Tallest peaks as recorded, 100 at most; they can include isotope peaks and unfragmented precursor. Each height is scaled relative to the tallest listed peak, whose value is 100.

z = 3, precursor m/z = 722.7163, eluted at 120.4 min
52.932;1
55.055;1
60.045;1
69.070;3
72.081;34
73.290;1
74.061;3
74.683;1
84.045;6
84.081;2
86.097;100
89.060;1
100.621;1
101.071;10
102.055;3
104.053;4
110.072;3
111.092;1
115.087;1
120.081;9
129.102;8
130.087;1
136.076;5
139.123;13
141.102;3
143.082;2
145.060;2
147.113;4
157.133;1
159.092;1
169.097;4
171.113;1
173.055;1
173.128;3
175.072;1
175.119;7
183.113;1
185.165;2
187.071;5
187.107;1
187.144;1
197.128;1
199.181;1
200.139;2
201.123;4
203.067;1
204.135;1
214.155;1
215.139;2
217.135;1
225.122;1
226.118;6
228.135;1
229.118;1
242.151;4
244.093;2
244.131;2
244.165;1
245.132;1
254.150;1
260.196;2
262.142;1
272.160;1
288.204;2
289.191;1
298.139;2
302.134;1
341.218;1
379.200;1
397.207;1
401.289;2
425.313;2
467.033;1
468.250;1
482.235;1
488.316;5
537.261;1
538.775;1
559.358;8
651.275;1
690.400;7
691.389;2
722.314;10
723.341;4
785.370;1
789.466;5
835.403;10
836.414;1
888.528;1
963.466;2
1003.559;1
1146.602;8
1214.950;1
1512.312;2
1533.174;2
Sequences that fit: {"[Carbamyl]-VQHQDALQISDVVMASLLR": "likely, 70%"}
Precursor neutral mass: 2165.127 Da
Fragment assignments: y1 +R = 175.12, y2 +L = 288.20, y3 +L = 401.29, y4 +S = 488.32, y5 +A = 559.36, y6 +M = 690.40, y7 +V = 789.47, y8 +V = 888.53, y9 +D = 1003.56, b1 +[Carbamyl]-V = 143.08, b5 = 651.28, b7 +AL = 835.40, b8 +Q = 963.47, b8++ = 482.24, b9++ +I = 538.78, a1 = 115.09, int IS-CO = 173.13, int SD-CO = 175.07, int IS-H2O = 183.11, int DA = 187.07, int IS = 201.12, int SD = 203.07, int LQ-CO = 214.16, int LQ = 242.15, int QD = 244.09, int ASL-H2O = 254.15, int ASL = 272.16, int SDV = 302.13, immonium S = 60.05, immonium V = 72.08, immonium Q-NH3 = 84.05, immonium L/I = 86.10, immonium Q = 101.07, immonium M = 104.05, immonium H = 110.07, b7 isotope = 836.41

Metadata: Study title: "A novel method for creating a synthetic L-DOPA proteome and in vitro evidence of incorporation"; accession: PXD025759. Organism of origin: Homo sapiens. Recorded for this sample: strain: SH-SY5Y; material: cell lysate tryptic digest (pooled, untreated cells); treatment: none (unconverted control digest); dose: none. Protease used: trypsin. Source instrument: Q Exactive.